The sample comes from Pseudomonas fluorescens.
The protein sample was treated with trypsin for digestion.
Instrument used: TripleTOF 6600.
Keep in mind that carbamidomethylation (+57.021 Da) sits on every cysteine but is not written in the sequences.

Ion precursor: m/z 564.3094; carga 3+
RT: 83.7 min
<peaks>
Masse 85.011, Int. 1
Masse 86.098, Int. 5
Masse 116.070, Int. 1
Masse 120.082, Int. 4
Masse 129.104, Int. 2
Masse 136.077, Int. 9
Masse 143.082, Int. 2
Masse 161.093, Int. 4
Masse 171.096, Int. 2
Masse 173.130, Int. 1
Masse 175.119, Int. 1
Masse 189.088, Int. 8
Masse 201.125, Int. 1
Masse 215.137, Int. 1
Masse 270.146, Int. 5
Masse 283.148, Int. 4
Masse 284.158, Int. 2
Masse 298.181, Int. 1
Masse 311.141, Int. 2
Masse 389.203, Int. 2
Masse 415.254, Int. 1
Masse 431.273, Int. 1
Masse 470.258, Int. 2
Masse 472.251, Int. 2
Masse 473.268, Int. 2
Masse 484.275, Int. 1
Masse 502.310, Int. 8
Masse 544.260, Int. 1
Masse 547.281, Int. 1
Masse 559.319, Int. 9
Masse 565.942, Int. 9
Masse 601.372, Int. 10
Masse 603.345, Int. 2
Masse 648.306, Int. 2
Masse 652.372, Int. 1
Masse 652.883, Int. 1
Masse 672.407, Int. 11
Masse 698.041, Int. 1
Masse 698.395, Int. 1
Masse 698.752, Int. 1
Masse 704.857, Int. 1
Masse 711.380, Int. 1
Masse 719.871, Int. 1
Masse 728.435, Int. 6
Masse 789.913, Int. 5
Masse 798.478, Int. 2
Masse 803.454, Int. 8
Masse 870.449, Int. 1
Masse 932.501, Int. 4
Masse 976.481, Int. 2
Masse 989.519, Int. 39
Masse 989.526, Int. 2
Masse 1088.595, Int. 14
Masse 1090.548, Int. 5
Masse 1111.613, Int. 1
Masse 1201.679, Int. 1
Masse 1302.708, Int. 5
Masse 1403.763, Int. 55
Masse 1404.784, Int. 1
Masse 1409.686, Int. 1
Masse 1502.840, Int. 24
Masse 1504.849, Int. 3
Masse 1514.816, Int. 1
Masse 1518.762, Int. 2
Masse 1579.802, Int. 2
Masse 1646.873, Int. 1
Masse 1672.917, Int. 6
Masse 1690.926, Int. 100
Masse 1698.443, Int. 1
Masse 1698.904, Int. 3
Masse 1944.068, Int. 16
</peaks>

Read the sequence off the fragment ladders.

Charge 3+ and m/z 564.3094 put the neutral mass of the precursor at 1689.906 Da.

In the y series, reading runs from the C-terminus and begins at water plus a proton (19.018):
y1 175.119: +156.101 = R
y? 431.273: +256.154 = maybe K + Q; order not shown
y? 502.310: +71.037 = A
y? 601.372: +99.062 = V
y? 672.407: +71.035 = A
y? 803.454: +131.047 = M
y? 932.501: +129.047 = E
y? 989.519: +57.018 = G
y? 1088.595: +99.076 = V
y? 1201.679: +113.084 = L/I
y? 1302.708: +101.029 = T
y? 1403.763: +101.055 = T
y? 1502.840: +99.077 = V
Final y -> MH+: 188.07 = maybe G + M, or S + T; order not shown

b ladder, read from the N-terminal end, beginning with a proton (1.007):
b2 189.088: +188.081 = maybe G + M, or S + T; order not shown
b4 389.203: +200.115 = maybe L/I + S, or T + V; order not shown
b6 603.345: +214.142 = maybe L/I + T; order not shown
b? 1090.548: +487.203 = an unread stretch

Combined: (188.081 Da)VTTLVGEMAVA(256.154 Da)R. These steps give only the mass of each gap. L stands for leucine or isoleucine, which have the same mass.

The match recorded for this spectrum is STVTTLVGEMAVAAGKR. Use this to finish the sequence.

188.081 = ST (calculated 188.080)
256.154 = AGK (calculated 256.154)
Total: 1689.908 Da calculated, 1689.906 Da from the precursor.

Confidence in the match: confident, 99%
What each peak is: 86.098 (immonium L/I), 143.082 (int AA), 161.093 (a2), 173.130 (int TV-CO), 175.119 (y1), 189.088 (b2), 201.125 (int TV), 215.137 (int TL), 270.146 (b3-H2O), 389.203 (b4), 415.254 (int VTTL), 431.273 (y4), 502.310 (y5), 601.372 (y6), 603.345 (b6), 672.407 (y7), 803.454 (y8), 870.449 (b9-H2O), 932.501 (y9), 989.519 (y10), 1088.595 (y11), 1090.548 (b11), 1201.679 (y12), 1302.708 (y13), 1403.763 (y14), 1502.840 (y15), 1690.926 (precursor)